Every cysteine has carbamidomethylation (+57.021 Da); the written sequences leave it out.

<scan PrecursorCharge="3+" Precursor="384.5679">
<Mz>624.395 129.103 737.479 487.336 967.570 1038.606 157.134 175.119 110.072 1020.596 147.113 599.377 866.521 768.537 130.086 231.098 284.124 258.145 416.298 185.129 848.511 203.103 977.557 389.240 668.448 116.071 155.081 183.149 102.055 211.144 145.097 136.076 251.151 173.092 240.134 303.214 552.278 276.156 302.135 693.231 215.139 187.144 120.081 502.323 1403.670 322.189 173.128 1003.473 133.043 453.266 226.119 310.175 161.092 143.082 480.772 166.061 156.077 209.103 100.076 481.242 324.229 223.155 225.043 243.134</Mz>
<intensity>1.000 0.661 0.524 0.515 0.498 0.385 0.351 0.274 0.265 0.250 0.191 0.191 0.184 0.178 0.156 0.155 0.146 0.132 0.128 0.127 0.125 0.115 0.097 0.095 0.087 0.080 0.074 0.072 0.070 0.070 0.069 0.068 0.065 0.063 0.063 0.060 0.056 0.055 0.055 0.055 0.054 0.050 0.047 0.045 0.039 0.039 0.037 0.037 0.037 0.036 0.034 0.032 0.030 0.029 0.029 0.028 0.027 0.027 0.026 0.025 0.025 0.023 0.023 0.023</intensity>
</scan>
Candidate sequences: {"LATELHAIKR": "99%"}
PTMs: none
Chemical formula: C51H90N16O14
Monoisotopic mass: 1150.6822 Da
Mass error: -0.3 ppm
Intensity explained: 66%
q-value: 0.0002
Observed mass: 1150.682 Da
Order not shown by the fragments: none
Peak annotations: 102.055 [imm. E], 110.072 [imm. H], 145.097 [internal AT-CO], 155.081 [internal AT-H2O], 157.134 [a(2)], 173.092 [internal AT], 175.119 [y(1)], 185.129 [b(2)], 203.103 [internal TE-CO], 209.103 [internal HA], 215.139 [internal EL-CO], 223.155 [internal LH-CO], 231.098 [internal TE], 243.134 [internal EL], 251.151 [internal LH], 284.124 [internal ATE-H2O], 302.135 [internal ATE], 303.214 [y(2)], 322.189 [internal LHA], 416.298 [y(3)], 481.242 [internal TELH], 487.336 [y(4)], 624.395 [y(5)], 737.479 [y(6)], 848.511 [y(7)-H2O], 866.521 [y(7)], 967.570 [y(8)], 1020.596 [y(9)-H2O], 1038.606 [y(9)]

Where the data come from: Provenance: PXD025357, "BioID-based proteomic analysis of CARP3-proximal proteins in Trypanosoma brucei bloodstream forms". In terms of species, the sample is from Trypanosoma brucei. Recorded for this sample: material: cells; time: bloodstream form. Digest: trypsin. The instrument used was Q Exactive. The software merged each recognised isotope cluster into one peak at charge 1.